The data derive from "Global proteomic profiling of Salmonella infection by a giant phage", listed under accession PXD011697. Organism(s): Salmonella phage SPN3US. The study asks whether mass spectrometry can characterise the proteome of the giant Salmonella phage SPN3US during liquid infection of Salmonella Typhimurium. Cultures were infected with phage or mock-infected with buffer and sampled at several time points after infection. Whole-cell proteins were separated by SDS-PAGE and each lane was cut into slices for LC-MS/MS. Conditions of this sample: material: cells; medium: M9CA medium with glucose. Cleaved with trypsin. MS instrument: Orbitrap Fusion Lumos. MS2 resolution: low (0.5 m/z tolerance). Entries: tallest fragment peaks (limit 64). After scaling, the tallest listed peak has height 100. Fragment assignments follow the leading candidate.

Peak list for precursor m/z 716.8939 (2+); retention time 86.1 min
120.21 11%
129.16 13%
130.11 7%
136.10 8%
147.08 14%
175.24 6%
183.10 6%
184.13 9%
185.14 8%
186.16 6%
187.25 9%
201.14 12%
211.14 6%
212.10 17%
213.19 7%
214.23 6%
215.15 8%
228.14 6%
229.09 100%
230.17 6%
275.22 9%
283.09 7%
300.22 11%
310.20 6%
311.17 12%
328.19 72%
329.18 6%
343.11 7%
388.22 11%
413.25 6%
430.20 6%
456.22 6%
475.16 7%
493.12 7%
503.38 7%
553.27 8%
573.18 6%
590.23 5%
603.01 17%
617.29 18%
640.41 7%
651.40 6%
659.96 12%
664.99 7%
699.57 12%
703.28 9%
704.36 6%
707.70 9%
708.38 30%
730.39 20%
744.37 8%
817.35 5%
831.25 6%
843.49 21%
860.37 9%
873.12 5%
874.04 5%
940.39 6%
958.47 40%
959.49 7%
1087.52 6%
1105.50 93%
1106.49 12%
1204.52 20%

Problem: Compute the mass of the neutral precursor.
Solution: (m/z − 1.00728) × 2 = 1431.773 Da.

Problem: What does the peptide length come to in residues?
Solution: Peptide length = 12 residues.

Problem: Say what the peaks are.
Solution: 147.08 y1 | 275.22 y2 | 388.22 y3 | 503.38 y4 | 617.29 y5 | 730.39 y6 | 843.49 y7 | 958.47 y8 | 1105.50 y9 | 553.27 y9^2 | 1204.52 y10 | 603.01 y10^2 | 659.96 y11^2 | 229.09 b2 | 328.19 b3 | 475.16 b4 | 590.23 b5 | 703.28 b6 | 1087.52 y9-H2O | 211.14 b2-H2O | 212.10 b2-NH3 | 310.20 b3-H2O | 311.17 b3-NH3 | 573.18 b5-NH3 | 201.14 a2 | 300.22 a3 | 707.70 precursor-H2O^2 | 120.21 Imm-F | 959.49 y8 M+1 | 1106.49 y9 M+1

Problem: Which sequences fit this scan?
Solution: NNVFDLINDLKK
Match probability: 99%
Other possibilities: none

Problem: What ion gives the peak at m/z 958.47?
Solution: m/z 958.47 is labelled y8, which refers to the last 8 residues (DLINDLKK), charge 1+.